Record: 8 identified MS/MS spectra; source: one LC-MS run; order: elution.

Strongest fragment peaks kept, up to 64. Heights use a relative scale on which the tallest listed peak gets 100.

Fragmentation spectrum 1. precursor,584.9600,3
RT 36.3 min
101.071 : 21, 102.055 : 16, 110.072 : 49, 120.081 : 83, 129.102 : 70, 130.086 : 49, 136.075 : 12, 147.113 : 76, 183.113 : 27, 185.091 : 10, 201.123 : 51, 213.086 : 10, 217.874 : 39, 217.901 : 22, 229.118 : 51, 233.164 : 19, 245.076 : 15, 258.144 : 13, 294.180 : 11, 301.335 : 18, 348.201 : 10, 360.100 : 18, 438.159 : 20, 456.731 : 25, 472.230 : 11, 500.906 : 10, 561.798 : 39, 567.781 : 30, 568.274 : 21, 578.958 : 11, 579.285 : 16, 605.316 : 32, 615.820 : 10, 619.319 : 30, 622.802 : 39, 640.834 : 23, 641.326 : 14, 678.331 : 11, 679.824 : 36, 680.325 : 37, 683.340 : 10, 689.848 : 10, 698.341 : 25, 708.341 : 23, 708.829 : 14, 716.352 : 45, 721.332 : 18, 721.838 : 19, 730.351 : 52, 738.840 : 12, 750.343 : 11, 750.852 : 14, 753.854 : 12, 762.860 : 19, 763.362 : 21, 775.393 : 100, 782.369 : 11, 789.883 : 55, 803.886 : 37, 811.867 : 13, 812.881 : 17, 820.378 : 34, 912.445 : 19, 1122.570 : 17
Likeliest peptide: LFSRDAPGREDNTFK (prob. 90%)
Matched peaks: 102.055 = imm. E, 120.081 = imm. F, 129.102 = y1-18, 130.086 = y1-17, 147.113 = y1, 233.164 = a2, 294.180 = y2, 567.781 = y10(2+), 578.958 = prec-18(3+), 579.285 = prec-17(3+), 619.319 = b5, 622.802 = b11(2+), 679.824 = b12(2+), 680.325 = b12(2+)+i, 721.332 = b13-18(2+), 721.838 = b13-17(2+), 730.351 = b13(2+), 803.886 = b14(2+), 811.867 = y14-17(2+)

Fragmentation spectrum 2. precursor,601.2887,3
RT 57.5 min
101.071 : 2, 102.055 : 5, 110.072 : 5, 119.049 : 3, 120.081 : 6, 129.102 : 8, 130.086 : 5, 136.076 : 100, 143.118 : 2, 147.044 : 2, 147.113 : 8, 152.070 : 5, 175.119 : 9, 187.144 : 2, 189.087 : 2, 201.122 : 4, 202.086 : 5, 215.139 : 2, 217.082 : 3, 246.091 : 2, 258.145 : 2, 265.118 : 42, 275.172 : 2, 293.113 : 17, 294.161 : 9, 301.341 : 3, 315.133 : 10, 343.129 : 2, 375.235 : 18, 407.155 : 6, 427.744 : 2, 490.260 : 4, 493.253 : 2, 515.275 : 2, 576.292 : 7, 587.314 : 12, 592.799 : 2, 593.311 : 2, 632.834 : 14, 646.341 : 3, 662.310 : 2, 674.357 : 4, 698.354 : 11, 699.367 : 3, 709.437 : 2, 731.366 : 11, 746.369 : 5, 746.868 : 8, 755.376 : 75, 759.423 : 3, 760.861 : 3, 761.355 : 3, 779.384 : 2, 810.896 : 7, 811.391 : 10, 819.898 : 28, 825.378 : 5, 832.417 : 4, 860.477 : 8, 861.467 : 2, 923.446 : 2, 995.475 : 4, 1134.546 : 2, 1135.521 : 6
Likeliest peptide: YENMIRYTGSPDSLR (prob. 99%)
Matched peaks: 102.055 = imm. E, 136.076 = imm. Y, 175.119 = y1, 201.122 = int SL, 246.091 = int NM, 265.118 = a2, 293.113 = b2, 294.161 = y5(2+), 375.235 = y3, 407.155 = b3, 490.260 = y4, 515.275 = int NMIR, 576.292 = y10(2+), 587.314 = y5, 632.834 = y11(2+), 698.354 = y12(2+), 731.366 = y7, 746.369 = y13-18(2+), 746.868 = y13-17(2+), 755.376 = y13(2+), 810.896 = y14-18(2+), 811.391 = y14-17(2+), 819.898 = y14(2+), 832.417 = y8, 995.475 = y9, 1134.546 = y10-17

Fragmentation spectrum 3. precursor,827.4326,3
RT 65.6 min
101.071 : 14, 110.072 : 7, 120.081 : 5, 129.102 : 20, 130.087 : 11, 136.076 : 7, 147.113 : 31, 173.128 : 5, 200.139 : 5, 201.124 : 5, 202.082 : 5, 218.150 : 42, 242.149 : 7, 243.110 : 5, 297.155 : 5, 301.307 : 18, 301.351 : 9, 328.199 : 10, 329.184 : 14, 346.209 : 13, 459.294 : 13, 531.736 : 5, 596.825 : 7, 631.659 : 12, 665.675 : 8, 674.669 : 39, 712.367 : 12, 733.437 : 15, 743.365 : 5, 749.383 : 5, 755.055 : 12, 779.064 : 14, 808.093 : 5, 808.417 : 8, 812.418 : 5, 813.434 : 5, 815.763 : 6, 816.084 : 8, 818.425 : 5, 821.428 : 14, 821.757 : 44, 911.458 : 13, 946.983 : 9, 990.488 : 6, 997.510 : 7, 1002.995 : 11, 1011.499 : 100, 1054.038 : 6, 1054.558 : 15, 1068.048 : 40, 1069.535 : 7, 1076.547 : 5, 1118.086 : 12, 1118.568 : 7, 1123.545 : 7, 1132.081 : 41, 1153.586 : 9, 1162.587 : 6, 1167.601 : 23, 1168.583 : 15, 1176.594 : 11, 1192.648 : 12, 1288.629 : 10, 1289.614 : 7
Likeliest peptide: RSIQEELQHLRQSSEAEIQAK (prob. 90%)
Matched peaks: 101.071 = imm. Q, 110.072 = imm. H, 129.102 = y1-18, 130.087 = y1-17, 147.113 = y1, 200.139 = y2-18, 201.124 = y2-17, 218.150 = y2, 242.149 = int IQ, 328.199 = y3-18, 329.184 = y3-17, 346.209 = y3, 459.294 = y4, 743.365 = b6, 821.428 = prec-18(3+), 821.757 = prec-17(3+), 911.458 = b15(2+), 946.983 = b16(2+), 1002.995 = b17-17(2+), 1011.499 = b17(2+), 1054.038 = y18-17(2+), 1068.048 = b18(2+), 1123.545 = b19-17(2+), 1132.081 = b19(2+), 1153.586 = y20-18(2+), 1162.587 = y20(2+), 1167.601 = b20(2+)

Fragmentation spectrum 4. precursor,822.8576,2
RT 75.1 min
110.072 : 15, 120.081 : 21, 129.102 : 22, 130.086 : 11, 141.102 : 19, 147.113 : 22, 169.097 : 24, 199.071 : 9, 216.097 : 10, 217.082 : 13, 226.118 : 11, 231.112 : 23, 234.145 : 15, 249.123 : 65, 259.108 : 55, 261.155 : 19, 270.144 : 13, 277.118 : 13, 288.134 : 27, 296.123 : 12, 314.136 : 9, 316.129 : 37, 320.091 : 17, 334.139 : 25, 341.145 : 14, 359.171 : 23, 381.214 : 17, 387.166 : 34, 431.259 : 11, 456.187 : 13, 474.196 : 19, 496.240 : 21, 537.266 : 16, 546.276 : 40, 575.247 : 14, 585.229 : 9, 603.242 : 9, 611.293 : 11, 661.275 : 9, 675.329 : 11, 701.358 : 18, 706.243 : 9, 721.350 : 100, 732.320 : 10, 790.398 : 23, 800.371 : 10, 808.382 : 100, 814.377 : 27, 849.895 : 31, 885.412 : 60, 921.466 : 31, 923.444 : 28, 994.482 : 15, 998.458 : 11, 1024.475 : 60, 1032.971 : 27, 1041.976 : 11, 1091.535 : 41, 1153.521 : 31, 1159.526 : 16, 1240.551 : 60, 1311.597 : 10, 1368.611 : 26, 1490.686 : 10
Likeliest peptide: EFGASECISPQDFSK (prob. 90%)
Matched peaks: 120.081 = imm. F, 129.102 = y1-18, 130.086 = y1-17, 147.113 = y1, 199.071 = int SE-18, 216.097 = int GAS, 217.082 = int SE, 226.118 = int PQ, 234.145 = y2, 249.123 = a2, 259.108 = b2-18, 277.118 = b2, 316.129 = b3-18, 320.091 = int SEC, 334.139 = b3, 341.145 = int PQD, 381.214 = y3, 387.166 = b4-18, 474.196 = b5-18, 496.240 = y4, 575.247 = int PQDFS, 603.242 = b6-18, 706.243 = b7-18, 721.350 = y6, 808.382 = y7, 921.466 = y8, 1024.475 = y9, 1153.521 = y10, 1240.551 = y11, 1311.597 = y12, 1368.611 = y13

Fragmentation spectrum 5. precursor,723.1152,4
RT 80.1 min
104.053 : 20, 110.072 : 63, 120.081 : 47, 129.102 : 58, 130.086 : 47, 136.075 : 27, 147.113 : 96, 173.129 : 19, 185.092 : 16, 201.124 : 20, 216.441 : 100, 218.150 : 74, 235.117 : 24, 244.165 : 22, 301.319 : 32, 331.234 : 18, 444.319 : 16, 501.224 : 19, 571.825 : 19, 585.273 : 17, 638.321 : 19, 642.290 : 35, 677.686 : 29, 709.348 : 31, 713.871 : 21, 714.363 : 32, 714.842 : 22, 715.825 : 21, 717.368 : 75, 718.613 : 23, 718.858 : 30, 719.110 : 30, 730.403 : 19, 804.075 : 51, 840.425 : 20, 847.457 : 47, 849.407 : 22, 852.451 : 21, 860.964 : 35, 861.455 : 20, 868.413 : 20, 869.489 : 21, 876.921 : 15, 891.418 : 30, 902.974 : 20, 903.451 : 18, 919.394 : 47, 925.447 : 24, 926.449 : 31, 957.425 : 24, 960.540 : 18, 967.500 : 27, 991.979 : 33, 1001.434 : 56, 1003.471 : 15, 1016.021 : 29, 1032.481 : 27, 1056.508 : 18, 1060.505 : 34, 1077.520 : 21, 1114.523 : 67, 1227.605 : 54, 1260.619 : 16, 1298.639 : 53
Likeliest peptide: DAYRSGGPDLHNFISSGFVTLGRGHTK (prob. 90%)
Matched peaks: 110.072 = imm. H, 120.081 = imm. F, 129.102 = y1-18, 130.086 = y1-17, 136.075 = imm. Y, 147.113 = y1, 585.273 = b11(2+), 642.290 = b12(2+), 715.825 = b13(2+), 718.613 = prec-18(4+), 718.858 = prec-17(4+), 719.110 = prec-17(4+)+i, 730.403 = y14(2+), 847.457 = y24(3+), 852.451 = y16-17(2+), 860.964 = y16(2+), 869.489 = y8, 919.394 = b9, 1032.481 = b10

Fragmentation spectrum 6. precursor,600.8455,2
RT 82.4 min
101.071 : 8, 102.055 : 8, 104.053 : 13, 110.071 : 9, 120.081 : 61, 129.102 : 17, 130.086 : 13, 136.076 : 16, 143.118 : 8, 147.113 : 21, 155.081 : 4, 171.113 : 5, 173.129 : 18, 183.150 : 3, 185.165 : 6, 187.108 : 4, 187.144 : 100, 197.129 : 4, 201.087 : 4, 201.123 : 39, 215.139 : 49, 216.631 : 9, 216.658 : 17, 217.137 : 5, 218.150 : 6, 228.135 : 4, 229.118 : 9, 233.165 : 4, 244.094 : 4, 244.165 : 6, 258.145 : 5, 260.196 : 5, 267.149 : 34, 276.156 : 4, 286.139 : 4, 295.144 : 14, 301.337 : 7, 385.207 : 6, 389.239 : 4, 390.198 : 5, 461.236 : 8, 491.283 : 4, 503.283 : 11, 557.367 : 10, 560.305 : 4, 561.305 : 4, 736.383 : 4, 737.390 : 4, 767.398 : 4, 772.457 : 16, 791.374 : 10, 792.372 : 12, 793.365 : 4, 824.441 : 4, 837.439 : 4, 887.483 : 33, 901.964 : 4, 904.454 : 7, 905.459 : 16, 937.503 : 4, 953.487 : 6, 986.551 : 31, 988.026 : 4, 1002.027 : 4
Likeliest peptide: TLVDGLVNIEK (prob. 99%)
Matched peaks: 102.055 = imm. E, 129.102 = y1-18, 130.086 = y1-17, 147.113 = y1, 187.144 = a2, 197.129 = b2-18, 215.139 = b2, 258.145 = y2-18, 276.156 = y2, 286.139 = int DGL, 385.207 = int LVDG, 389.239 = y3, 503.283 = y4, 772.457 = y7, 887.483 = y8, 986.551 = y9

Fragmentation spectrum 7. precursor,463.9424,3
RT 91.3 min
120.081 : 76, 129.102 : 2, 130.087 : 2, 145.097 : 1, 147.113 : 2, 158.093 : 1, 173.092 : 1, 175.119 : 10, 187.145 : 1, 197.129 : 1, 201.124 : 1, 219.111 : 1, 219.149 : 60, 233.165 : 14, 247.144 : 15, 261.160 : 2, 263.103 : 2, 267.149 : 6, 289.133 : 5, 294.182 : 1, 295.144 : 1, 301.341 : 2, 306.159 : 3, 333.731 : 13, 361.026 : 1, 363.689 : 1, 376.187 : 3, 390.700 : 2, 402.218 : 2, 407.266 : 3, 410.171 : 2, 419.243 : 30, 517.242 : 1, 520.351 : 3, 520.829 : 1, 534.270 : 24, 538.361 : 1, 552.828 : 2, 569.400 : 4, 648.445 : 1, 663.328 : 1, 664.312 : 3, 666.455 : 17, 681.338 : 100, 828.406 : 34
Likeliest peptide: ATLSLLERVLM[Oxidation]K (prob. 90%)
Matched peaks: 129.102 = y1-18, 130.087 = y1-17, 145.097 = a2, 147.113 = y1, 173.092 = b2, 520.829 = y9-64(2+), 552.828 = y9(2+)
Probably mixed in: VFFDLMR, 2+, precursor 464.24. Ions: 175.119 = y1, 247.144 = b2, 306.159 = y2, 419.243 = y3, 534.270 = y4, 681.338 = y5, 828.406 = y6

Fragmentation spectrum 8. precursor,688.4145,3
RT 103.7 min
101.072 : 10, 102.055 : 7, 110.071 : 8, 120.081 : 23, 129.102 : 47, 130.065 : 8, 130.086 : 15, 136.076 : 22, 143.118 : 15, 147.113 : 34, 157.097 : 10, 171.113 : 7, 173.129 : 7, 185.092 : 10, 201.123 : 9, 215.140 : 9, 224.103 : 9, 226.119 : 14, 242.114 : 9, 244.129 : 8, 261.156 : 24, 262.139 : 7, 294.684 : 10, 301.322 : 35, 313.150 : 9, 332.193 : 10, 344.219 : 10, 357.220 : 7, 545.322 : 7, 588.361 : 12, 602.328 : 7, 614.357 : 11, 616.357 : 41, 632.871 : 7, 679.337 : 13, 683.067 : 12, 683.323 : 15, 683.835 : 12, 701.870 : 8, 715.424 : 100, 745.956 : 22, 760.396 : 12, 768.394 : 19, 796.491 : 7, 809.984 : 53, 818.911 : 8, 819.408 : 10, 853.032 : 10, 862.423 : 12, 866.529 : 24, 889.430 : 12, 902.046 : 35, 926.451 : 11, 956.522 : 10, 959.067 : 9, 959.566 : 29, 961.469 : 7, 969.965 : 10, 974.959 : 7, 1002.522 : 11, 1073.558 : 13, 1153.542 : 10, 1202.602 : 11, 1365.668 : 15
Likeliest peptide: SLRPAVERLELLLQIANK (prob. 90%)
Matched peaks: 101.072 = imm. Q, 102.055 = imm. E, 129.102 = y1-18, 130.086 = y1-17, 147.113 = y1, 173.129 = a2, 201.123 = b2, 244.129 = y2-17, 261.156 = y2, 332.193 = y3, 357.220 = b3, 632.871 = b11(2+), 745.956 = b13(2+), 809.984 = b14(2+), 866.529 = b15(2+), 902.046 = b16(2+), 959.067 = b17(2+)
Probably mixed in: GLFRAAVPSGASTGIYEALELRDNDK, 4+, precursor 688.36. Ions: 171.113 = b2, 262.139 = y2, 545.322 = b5, 616.357 = b6, 715.424 = b7, 760.396 = y6, 1002.522 = y8, 1073.558 = y9, 1202.602 = y10, 1365.668 = y11

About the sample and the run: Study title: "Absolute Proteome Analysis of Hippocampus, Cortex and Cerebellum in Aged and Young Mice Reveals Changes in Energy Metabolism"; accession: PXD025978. This sample is of Mus musculus origin. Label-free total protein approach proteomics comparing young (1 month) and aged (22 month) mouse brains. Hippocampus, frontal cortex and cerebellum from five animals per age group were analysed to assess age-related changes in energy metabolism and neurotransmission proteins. Sample details: strain: C57BL/10J; extract: SDS lysate, MED FASP LysC and trypsin digest. Proteolysis was carried out with trypsin. Mass spectrometer Q Exactive HF, fragmentation HCD.